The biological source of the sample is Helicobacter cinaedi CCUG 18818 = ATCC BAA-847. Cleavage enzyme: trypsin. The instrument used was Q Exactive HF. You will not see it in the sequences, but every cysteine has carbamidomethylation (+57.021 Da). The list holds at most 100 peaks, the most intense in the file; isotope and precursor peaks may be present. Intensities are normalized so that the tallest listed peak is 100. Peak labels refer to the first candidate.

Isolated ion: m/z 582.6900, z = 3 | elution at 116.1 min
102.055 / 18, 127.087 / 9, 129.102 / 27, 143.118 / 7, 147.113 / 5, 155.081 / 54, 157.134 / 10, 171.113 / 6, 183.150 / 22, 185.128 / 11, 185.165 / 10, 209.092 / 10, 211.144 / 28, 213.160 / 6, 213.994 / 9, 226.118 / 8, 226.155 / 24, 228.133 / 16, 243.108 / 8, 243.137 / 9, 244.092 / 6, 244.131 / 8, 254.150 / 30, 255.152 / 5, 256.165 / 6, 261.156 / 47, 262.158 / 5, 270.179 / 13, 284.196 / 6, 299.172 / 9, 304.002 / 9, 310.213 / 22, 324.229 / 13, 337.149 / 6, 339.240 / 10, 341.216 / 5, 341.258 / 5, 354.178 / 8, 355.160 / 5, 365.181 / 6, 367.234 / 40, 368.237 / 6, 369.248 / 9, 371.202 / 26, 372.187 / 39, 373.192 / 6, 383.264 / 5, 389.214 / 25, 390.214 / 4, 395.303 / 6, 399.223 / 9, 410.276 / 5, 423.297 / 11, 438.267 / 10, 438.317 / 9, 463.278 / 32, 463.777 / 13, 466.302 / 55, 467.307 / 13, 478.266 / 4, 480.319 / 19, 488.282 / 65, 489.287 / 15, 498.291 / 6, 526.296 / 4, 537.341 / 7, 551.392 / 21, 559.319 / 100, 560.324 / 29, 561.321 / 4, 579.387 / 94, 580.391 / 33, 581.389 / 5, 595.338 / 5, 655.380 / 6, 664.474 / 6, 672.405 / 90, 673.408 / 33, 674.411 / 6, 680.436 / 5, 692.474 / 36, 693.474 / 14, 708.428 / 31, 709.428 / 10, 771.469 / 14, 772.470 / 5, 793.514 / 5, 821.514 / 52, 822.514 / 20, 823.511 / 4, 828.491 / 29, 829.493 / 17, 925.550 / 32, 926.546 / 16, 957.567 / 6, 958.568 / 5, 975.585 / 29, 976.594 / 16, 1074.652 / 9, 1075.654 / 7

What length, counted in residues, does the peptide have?
It contains 17 residues.

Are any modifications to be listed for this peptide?
No, there is none to report.

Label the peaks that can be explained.
102.055 Imm-E
127.087 int. PG-CO
129.102 y1-H2O
143.118 int. AV-CO
147.113 y1
155.081 int. PG
157.134 int. LA-CO
171.113 int. AV
183.150 a2
185.128 int. LA
185.165 int. IV-CO
211.144 b2
213.160 int. IV
228.133 int. VQ
243.108 int. QN
244.131 y2-NH3
254.150 int. PGV
255.152 int. PGV M+1
256.165 int. VGV
261.156 y2
262.158 y2 M+1
270.179 int. IVG
284.196 int. VLA
299.172 int. AVQ
310.213 int. PIV
324.229 b3
341.216 int. GVLA
367.234 int. PIVG
368.237 int. PIVG M+1
369.248 int. IVGV
371.202 y3-H2O
372.187 y3-NH3
373.192 y3-NH3 M+1
383.264 int. VLAV
389.214 y3
390.214 y3 M+1
395.303 a4
399.223 int. GVIE
423.297 b4
463.278 y9^2
463.777 y9^2 M+1
466.302 int. PIVGV
467.307 int. PIVGV M+1
480.319 b5
488.282 y4
489.287 y4 M+1
537.341 int. PGVLAV
551.392 a6
559.319 y5
560.324 y5 M+1
579.387 b6
580.391 b6 M+1
581.389 b6 M+2
655.380 y6-NH3
664.474 a7
672.405 y6
673.408 y6 M+1
674.411 y6 M+2
692.474 b7
693.474 b7 M+1
771.469 y7
772.470 y7 M+1
793.514 a8
821.514 b8
822.514 b8 M+1
823.511 b8 M+2
828.491 y8
829.493 y8 M+1
925.550 y9
926.546 y9 M+1
975.585 b10
976.594 b10 M+1
1074.652 b11
1075.654 b11 M+1

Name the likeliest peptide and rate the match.
IPIVGVIEPGVLAVQNK (very strong)

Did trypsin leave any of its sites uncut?
It has none.

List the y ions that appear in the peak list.
y1, y2, y3, y4, y5, y6, y7, y8 and y9.

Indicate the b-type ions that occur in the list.
b2, b3, b4, b5, b6, b7, b8, b10 and b11.